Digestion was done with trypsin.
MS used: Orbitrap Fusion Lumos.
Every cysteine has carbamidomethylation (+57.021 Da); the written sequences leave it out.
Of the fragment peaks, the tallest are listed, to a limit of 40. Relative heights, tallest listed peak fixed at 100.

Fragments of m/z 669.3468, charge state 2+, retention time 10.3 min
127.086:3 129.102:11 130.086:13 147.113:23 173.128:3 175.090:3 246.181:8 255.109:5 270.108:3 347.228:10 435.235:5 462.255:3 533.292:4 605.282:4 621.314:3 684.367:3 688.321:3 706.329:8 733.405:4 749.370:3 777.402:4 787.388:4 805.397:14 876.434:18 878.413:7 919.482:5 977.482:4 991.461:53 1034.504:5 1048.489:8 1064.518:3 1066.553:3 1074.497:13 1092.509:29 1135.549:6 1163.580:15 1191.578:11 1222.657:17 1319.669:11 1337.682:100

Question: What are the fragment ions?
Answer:
  129.10 y(1)-H2O
  130.09 y(1)-NH3
  147.11 y(1)
  246.18 y(2)
  255.11 b(2)-NH3
  347.23 y(3)
  462.26 y(4)
  533.29 y(5)
  605.28 b(4)
  688.32 b(5)-H2O
  706.33 b(5)
  733.41 y(7)
  777.40 a(6)
  787.39 b(6)-H2O
  805.40 b(6)
  876.43 b(7)
  919.48 y(8)
  991.46 b(8)
  1064.52 a(9)
  1066.55 y(9)
  1074.50 b(9)-H2O
  1092.51 b(9)
  1163.58 a(10)
  1191.58 b(10)
  1222.66 y(10)
  1337.68 parent

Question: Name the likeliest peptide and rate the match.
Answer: DRFWTVADTVK
Estimated confidence: 0.99

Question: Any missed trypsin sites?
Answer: Missed cleavage count: 1; located after R2.

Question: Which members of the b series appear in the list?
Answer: b4, b5, b6, b7, b8, b9 and b10.

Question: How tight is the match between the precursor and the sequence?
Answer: Theory gives m/z 669.3461; the error is then +1.1 ppm.

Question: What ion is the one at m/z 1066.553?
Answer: The ion at m/z 1066.553 is y(9), corresponding to the last 9 residues (FWTVADTVK), charge 1+.